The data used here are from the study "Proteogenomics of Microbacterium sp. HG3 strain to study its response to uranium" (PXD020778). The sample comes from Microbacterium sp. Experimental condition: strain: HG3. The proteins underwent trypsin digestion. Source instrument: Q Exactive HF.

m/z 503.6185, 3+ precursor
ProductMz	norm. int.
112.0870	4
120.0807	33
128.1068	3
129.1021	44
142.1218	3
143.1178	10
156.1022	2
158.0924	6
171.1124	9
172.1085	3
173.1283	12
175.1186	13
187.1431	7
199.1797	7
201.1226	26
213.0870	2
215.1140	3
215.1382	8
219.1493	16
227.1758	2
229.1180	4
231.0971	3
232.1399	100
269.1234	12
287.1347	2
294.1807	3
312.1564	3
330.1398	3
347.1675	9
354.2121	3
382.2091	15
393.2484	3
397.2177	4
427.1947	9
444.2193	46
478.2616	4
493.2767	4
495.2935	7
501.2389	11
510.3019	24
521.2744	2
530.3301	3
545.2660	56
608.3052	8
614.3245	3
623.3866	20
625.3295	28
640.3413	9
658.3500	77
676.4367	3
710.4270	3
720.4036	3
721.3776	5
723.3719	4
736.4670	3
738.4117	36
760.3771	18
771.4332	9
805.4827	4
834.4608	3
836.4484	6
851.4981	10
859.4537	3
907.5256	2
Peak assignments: immonium R-NH3 112.0870; y1-NH3 158.0924; y1 175.1186; int(IT-CO) 187.1431; int(LL-CO) 199.1797; a2 201.1226; int(PD) 213.0870; y2-NH3 215.1140; int(IT) 215.1382; int(LL) 227.1758; b2 229.1180; y2 232.1399; int(PGN) 269.1234; y3-NH3 330.1398; y3 347.1675; int(PGNL) 382.2091; int(KPGN) 397.2177; y4-NH3 427.1947; y4 444.2193; b5-H2O 493.2767; int(PGNLL) 495.2935; y5 545.2660; b6-NH3 608.3052; b6 625.3295; y6-H2O 640.3413; y6 658.3500; b7-H2O 720.4036; b7 738.4117; y7 771.4332; b8 851.4981
Best match: DIKPGNLLITPDGR [confident, 99%]
Mods: none; Elemental formula: C66H113N19O21; Theoretical neutral mass: 1507.8358 Da; Explained intensity: 66%; Stretches of unproven order: D1-I2, K3-N6